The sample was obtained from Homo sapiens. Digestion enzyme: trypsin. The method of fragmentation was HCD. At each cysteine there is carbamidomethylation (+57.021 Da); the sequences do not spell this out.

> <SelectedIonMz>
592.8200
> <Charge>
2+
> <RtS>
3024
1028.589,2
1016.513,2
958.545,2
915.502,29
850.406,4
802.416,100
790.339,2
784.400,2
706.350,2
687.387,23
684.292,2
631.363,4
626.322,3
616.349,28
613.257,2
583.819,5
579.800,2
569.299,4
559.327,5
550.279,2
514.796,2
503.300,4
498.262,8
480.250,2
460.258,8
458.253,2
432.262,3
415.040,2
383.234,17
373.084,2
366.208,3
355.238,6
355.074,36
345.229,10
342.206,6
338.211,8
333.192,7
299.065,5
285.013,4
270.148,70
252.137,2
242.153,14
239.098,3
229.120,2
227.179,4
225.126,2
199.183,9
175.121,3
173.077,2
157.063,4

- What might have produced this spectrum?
  - (ac)-NLIDAGVDGLR (confidence 0.99)

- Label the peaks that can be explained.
  175.121 -> y1, 345.229 -> y3, 460.258 -> y4, 559.327 -> y5, 616.349 -> y6, 687.387 -> y7, 802.416 -> y8, 915.502 -> y9, 458.253 -> y9^2+, 1028.589 -> y10, 514.796 -> y10^2+, 157.063 -> b1, 270.148 -> b2, 383.234 -> b3, 498.262 -> b4, 569.299 -> b5, 626.322 -> b6, 784.400 -> y8-H2O, 252.137 -> b2-H2O, 366.208 -> b3-NH3, 480.250 -> b4-H2O, 242.153 -> a2, 355.238 -> a3, 583.819 -> prec-H2O^2+, 199.183 -> int LI-CO, 227.179 -> int LI, 229.120 -> int ID, 342.206 -> int LID

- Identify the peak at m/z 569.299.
  The signal at m/z 569.299 corresponds to b5, namely the first 5 residues (NLIDA), charge 1+.

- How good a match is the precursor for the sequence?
  m/z calculated: 592.8171. Resulting error: +4.8 ppm.

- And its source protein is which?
  Inosine-5'-monophosphate dehydrogenase 1 (IMPDH1, P20839), residues 312 to 322.